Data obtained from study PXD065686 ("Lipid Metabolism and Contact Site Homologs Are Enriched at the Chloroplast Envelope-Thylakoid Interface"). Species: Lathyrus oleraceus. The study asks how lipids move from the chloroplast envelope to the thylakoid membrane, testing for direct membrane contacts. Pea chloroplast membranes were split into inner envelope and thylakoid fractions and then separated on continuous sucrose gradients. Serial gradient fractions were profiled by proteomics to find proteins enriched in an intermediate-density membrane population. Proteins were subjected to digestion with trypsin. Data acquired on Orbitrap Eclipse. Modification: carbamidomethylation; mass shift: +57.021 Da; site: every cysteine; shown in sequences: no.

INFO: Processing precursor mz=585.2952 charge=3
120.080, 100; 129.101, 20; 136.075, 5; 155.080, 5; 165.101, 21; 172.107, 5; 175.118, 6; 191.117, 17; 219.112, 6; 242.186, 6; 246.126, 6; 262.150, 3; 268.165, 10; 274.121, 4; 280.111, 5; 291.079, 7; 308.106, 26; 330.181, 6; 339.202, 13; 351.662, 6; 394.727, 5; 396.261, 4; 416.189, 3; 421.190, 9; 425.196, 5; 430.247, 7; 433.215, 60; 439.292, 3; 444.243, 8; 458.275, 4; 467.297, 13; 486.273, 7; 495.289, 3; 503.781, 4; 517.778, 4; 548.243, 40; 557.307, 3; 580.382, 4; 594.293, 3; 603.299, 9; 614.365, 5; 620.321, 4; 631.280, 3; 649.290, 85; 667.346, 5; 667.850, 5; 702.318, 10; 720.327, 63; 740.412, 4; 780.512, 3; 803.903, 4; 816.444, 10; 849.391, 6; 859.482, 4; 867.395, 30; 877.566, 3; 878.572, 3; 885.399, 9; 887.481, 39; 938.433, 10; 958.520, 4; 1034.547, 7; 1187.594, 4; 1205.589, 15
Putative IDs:
1. FCLKPGLAFATDGNSR, 0.99
Chemical formula: C77H120N22O23S; Calculated monoisotopic mass: 1752.8617 Da; Intensity explained: 82%; Backbone bonds with an ion: 12 of 15; From protein: Uncharacterized protein (KIW84_050406, A0A9D5AC14)
Assignments: 120.080 (Imm-F), 649.290 (y(6)), 720.327 (y(7)), 433.215 (y(4)), 548.243 (y(5)), 887.481 (b(8)), 867.395 (y(8)), 308.106 (b(2)), 191.117 (int. AF-CO), 1205.589 (y(12)), 339.202 (int. PGLA), 938.433 (y(9)), 702.318 (y(7)-H2O), 268.165 (int. PGL), 816.444 (b(7)), 603.299 (y(12) 2+), 421.190 (b(3)), 444.243 (b(8) 2+), 486.273 (int. PGLAF), 1034.547 (b(9)), 351.662 (y(7)-H2O 2+), 175.118 (y(1)), 849.391 (y(8)-H2O), 242.186 (int. LK), 219.112 (int. AF), 246.126 (int. CL-CO), 280.111 (a(2)), 425.196 (y(8)-H2O 2+), 155.080 (int. PG), 667.850 (y(13) 2+ M+1), 667.346 (y(13) 2+), 274.121 (int. CL), 803.903 (y(15) 2+), 396.261 (int. LKPG), 859.482 (a(8)), 517.778 (b(9) 2+), 631.280 (y(6)-H2O), 262.150 (y(2)), 557.307 (int. PGLAFA), 416.189 (y(4)-NH3), 594.293 (y(12)-H2O 2+)